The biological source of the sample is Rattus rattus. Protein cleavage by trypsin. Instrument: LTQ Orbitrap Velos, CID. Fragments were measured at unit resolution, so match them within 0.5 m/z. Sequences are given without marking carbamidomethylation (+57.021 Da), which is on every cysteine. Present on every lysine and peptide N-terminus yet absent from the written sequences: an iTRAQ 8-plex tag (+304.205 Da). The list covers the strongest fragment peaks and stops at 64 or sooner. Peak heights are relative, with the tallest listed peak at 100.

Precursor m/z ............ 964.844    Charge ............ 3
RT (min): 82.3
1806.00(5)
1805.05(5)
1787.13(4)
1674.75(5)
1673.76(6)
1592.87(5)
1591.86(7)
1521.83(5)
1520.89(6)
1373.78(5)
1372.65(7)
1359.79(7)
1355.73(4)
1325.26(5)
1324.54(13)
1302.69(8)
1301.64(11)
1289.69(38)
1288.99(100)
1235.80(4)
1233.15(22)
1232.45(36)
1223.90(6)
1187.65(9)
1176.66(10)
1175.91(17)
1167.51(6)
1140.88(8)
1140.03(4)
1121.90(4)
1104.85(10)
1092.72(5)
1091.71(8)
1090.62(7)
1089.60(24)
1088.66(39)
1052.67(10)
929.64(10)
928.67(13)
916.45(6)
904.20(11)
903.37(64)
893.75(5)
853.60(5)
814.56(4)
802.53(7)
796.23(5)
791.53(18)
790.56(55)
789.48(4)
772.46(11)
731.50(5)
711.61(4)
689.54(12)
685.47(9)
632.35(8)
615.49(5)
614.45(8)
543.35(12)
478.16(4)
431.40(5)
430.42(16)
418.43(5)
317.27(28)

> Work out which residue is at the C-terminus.
Arginine, symbol R.

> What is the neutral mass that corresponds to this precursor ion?
2891.510 Da. Working: subtract the proton mass 1.00728 from the m/z, then multiply by 3.

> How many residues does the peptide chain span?
Peptide length = 26 residues.

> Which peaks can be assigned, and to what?
317.27: y3, 430.42: y4, 543.35: y5, 614.45: y6, 685.47: y7, 814.56: y8, 928.67: y9, 1088.66: y10, 1187.65: y11, 1301.64: y12, 1372.65: y13, 418.43: b1, 689.54: b4, 790.56: b5, 1091.71: b8, 1235.80: b10, 1520.89: b13, 1591.86: b14, 853.60: b15++, 1805.05: b16, 903.37: b16++, 1104.85: b19++, 1140.03: b20++, 1175.91: b21++, 1232.45: b22++, 1288.99: b23++, 1324.54: b24++, 1359.79: b25++, 1355.73: y13-NH3, 772.46: b5-H2O, 431.40: y4 isotope, 791.53: b5 isotope, 1089.60: y10 isotope, 1092.72: b8 isotope, 1302.69: y12 isotope, 1373.78: y13 isotope, 1521.83: b13 isotope, 1592.87: b14 isotope, 1806.00: b16 isotope

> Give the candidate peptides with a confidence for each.
1. LASLTPGFSGADVANVCNEAALIAAR: 99%

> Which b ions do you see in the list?
b1, b4, b5, b8, b10, b13, b14, b15, b16, b19, b20, b21, b22, b23, b24 and b25.

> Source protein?
AFG3 like matrix AAA peptidase subunit 2 (Afg3l2, F1LN92, Rattus norvegicus), residues 508 to 533.

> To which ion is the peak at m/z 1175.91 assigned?
m/z 1175.91: b21++, the first 21 residues (LASLTPGFSGADVANVCNEAA), charge 2+.